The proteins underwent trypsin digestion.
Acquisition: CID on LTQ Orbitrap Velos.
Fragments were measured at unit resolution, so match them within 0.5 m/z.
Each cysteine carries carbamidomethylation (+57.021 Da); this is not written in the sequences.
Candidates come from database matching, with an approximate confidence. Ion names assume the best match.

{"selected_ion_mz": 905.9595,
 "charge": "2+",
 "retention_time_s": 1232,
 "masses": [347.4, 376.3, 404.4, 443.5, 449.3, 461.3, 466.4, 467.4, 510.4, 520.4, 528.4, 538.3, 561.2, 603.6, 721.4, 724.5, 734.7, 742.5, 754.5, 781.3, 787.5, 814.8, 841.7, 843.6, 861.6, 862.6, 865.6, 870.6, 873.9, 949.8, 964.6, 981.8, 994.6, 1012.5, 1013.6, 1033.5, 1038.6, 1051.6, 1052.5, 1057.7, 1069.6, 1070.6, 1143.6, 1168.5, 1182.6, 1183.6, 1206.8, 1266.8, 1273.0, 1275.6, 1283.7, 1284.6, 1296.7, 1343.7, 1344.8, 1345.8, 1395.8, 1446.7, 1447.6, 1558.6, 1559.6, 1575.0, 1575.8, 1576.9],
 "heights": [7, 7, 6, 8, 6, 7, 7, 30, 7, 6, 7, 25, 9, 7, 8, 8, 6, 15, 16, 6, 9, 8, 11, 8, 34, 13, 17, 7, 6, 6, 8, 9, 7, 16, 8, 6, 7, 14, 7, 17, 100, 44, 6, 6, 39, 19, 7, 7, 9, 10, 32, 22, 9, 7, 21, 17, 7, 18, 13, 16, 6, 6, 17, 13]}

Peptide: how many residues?
It has 16 residues.

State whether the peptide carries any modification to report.
Yes. Present: a heavy SILAC label on K1 and a heavy SILAC label on R16.

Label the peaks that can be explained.
y10+ (1069.6) | y10+ iso1 (1070.6) | y11+ (1182.6) | y12+ (1283.7) | y4+ (467.4) | y5+ (538.3) | y12+ iso1 (1284.6) | b12+ (1344.8) | y11+ iso1 (1183.6) | y13+ (1446.7) | y8-H2O+ (865.6) | b12+ iso1 (1345.8) | y14+ (1575.8) | b9+ (1057.7) | y7+ (754.5) | y9+ (1012.5) | b6+ (742.5) | y10-H2O+ (1051.6) | y14+ iso1 (1576.9) | y13+ iso1 (1447.6) | b13++ (721.4) | y9+ iso1 (1013.6) | b6-H2O+ (724.5) | b3-H2O+ (347.4) | y9-H2O+ (994.6) | b4+ (528.4) | y12-NH3+ (1266.8) | b4-H2O+ (510.4) | y4-H2O+ (449.3) | y5-H2O+ (520.4)

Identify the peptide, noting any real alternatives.
K(+8)VEYTLGEESEAPGQR(+10)
Chance of being right: 99%

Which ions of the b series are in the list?
b4, b6, b9, b12 and b13.

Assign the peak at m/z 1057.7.
m/z 1057.7 is assigned as b9+, that is, the first 9 residues (KVEYTLGEE), charge 1+.